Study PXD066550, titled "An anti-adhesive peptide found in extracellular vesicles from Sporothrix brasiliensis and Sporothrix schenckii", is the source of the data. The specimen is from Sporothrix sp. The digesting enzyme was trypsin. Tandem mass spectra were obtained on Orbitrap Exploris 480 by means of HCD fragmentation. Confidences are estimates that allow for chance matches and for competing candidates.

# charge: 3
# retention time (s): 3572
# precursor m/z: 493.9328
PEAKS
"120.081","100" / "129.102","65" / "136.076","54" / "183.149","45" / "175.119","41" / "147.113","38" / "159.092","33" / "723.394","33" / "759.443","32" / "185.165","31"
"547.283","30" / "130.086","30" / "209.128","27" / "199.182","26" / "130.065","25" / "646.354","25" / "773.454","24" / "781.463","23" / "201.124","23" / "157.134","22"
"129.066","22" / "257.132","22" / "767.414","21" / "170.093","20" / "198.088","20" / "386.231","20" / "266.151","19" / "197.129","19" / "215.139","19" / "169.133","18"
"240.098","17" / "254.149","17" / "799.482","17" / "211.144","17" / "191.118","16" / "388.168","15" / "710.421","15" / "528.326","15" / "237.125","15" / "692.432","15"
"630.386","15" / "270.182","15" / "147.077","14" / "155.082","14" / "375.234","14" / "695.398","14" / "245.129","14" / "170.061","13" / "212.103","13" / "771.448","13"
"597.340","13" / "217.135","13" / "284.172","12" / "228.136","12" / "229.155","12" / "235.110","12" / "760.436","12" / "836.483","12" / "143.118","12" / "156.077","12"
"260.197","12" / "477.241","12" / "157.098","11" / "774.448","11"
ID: EQEAGALAIEALHK, probability 90%
Modified residues: none
Theoretical neutral mass: 1478.7729 Da
Error: +2.5 ppm
Intensity explained: 15%
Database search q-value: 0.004
Measured neutral mass: 1478.777 Da
Order not fixed by the main ion series: E1-L7, E10-L12
Annotated peaks: y1-H2O 129.102, y1 147.113, y1-NH3 130.086, y7 781.463, b2-H2O 240.098, y6 710.421, y5 597.340, y2 284.172